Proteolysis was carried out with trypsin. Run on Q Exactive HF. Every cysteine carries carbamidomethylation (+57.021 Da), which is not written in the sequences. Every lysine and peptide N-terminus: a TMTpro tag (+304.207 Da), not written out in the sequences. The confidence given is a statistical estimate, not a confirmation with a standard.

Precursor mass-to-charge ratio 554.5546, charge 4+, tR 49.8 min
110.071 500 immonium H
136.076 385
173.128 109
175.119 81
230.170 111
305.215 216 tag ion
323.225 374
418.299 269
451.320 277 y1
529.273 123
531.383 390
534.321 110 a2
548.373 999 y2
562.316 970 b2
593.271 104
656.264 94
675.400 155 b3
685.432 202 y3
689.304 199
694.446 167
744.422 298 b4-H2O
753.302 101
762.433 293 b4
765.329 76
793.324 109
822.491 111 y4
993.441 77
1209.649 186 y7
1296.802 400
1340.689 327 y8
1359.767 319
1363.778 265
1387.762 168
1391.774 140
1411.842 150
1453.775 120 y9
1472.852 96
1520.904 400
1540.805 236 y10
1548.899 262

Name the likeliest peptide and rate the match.
1. QEISIMNCLHHPK - very high

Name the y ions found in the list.
y1, y2, y3, y4, y7, y8, y9 and y10.

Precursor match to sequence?
Since the calculated m/z is 554.5547, the error works out to -0.3 ppm.